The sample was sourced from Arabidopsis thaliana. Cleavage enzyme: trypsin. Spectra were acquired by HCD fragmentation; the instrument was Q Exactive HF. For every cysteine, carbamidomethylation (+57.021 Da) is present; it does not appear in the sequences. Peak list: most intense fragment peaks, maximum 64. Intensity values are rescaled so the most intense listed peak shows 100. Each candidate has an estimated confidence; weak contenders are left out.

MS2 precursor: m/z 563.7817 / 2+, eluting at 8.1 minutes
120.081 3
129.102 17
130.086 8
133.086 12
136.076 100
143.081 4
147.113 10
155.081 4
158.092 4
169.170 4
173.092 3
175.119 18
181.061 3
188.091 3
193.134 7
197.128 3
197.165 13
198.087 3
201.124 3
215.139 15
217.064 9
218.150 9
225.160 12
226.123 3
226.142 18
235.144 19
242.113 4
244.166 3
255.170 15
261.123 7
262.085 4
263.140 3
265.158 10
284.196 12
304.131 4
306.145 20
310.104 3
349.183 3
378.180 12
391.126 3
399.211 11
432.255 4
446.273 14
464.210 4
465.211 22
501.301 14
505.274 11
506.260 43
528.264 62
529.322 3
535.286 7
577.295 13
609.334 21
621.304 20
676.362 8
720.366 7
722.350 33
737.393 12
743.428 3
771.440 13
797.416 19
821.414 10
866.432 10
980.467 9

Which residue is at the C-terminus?
Lysine, K.

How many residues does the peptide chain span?
Number of residues: 11.

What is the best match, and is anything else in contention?
1. AAYVTGVSCAK	99%

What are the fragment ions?
y1-H2O (129.102) | y1-NH3 (130.086) | immonium Y (136.076) | b2 (143.081) | y1 (147.113) | y2-NH3 (201.124) | y2 (218.150) | int YV-CO (235.144) | int YV (263.140) | b3 (306.145) | y3 (378.180) | y4 (465.211) | b5 (506.260) | y10++ (528.264) | y6 (621.304) | y7 (722.350) | y8 (821.414)

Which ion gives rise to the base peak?
m/z 136.076, ion immonium Y, the immonium ion of tyrosine.